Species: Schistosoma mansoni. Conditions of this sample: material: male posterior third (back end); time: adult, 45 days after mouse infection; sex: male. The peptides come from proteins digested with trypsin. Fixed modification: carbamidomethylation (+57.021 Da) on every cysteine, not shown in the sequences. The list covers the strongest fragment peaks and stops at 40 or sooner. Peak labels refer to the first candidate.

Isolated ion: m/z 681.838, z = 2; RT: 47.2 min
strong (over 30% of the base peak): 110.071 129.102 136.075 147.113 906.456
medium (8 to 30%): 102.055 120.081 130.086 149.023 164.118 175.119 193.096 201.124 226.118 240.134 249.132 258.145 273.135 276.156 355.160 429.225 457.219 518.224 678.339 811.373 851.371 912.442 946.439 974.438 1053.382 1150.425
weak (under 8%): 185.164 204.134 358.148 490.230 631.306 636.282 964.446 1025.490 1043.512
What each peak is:
| m/z | ion |
|---|---|
| 147.113 | y1 |
| 276.156 | y2 |
| 906.456 | y7 |
| 1043.512 | y8 |
| 457.219 | b4 |
| 811.373 | b7 |
| 974.438 | b8 |
| 130.086 | y1-NH3 |
| 258.145 | y2-H2O |
| 129.102 | a2 |
| 429.225 | a4 |
| 946.439 | a8 |
| 226.118 | int. PQ |
| 355.160 | int. PQE |
| 358.148 | int. GYH |
| 518.224 | int. PQEY |
| 631.306 | int. PQEYI |
| 102.055 | imm E |
| 110.071 | imm H |
| 136.075 | imm Y |
First choice: VGYHPQEYIEK [99%]
PTMs: none
Elemental formula: C63H91N15O19
Observed mass: 1361.661 Da